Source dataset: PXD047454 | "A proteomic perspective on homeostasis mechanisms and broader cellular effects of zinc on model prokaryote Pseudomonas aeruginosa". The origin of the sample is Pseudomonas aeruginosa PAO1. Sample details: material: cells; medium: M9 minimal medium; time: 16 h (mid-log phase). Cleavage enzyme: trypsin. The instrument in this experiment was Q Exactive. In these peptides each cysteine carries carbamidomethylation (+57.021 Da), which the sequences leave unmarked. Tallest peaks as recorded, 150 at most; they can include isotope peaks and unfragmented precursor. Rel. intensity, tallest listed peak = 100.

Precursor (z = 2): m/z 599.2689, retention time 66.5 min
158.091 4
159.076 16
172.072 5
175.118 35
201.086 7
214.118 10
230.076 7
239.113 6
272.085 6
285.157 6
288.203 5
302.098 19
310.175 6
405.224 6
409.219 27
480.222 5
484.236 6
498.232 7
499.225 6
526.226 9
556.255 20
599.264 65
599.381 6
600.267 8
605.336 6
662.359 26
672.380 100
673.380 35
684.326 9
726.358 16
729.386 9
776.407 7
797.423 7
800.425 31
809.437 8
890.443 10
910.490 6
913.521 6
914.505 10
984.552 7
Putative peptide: AGDGGNGLM[+15.9949]SFR (0.90)
Modified residues: oxidation on M9
Formula: C48H76N16O18S
Error: -1.0 ppm
Intensity explained: 28%
Taxon: Pseudomonas aeruginosa
Stretches of unproven order: A1-N6, G7-L8, S10-F11
Annotated peaks:
158.091  y1-NH3
175.118  y1
230.076  internal GDG
285.157  internal NGL
409.219  y3
526.226  y10-H2O(2+)
556.255  y4
662.359  y6-CH4SO
726.358  y6
776.407  y7-CH4SO
890.443  y9-CH4SO